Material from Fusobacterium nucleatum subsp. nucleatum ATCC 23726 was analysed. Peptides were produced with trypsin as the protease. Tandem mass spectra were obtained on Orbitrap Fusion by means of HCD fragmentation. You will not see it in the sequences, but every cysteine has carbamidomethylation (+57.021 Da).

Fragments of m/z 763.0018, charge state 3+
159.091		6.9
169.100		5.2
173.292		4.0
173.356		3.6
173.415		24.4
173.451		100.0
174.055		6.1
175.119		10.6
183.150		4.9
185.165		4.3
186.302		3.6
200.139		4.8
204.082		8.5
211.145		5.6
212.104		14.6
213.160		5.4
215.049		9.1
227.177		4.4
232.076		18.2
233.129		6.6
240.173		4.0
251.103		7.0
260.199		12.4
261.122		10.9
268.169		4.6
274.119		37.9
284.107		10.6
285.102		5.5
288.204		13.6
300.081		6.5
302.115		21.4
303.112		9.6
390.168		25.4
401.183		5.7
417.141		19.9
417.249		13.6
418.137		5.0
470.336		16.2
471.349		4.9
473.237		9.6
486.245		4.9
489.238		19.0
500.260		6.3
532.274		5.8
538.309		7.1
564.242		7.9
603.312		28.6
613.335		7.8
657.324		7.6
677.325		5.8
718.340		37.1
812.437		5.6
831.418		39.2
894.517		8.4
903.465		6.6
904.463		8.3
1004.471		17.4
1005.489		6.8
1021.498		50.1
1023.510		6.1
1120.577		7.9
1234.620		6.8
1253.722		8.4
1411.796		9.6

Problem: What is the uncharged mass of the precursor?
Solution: 2285.984 Da, calculated as (m/z − 1.00728) × 3.

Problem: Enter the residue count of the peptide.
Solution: It contains 19 residues.

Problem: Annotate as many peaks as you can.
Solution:
| m/z | ion |
|---|---|
| 175.119 | y1 +R |
| 288.204 | y2 +L |
| 417.249 | y3 +E |
| 532.274 | y4 +D |
| 603.312 | y5 +A |
| 718.340 | y6 +D |
| 831.418 | y7 +L |
| 1021.498 | y8 +W[Trp->Kynurenin] |
| 1120.577 | y9 +V |
| 1234.620 | y10 +N |
| 302.115 | b2 +DW |
| 417.141 | b3 +D |
| 1004.471 | y8-17 |
| 284.107 | b2-18 |
| 274.119 | a2 |
| 159.091 | immonium W |

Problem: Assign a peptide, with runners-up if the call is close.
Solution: DWDYNSGTNNVW[Trp->Kynurenin]LDADELR (90%)

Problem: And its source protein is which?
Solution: UDP-N-acetylglucosamine 4,6-dehydratase (pseB, D5RFG3), residues 308 to 326.

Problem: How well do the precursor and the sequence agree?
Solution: We calculate m/z 763.0014, so the error is +0.5 ppm.

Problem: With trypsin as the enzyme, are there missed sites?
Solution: Zero missed sites.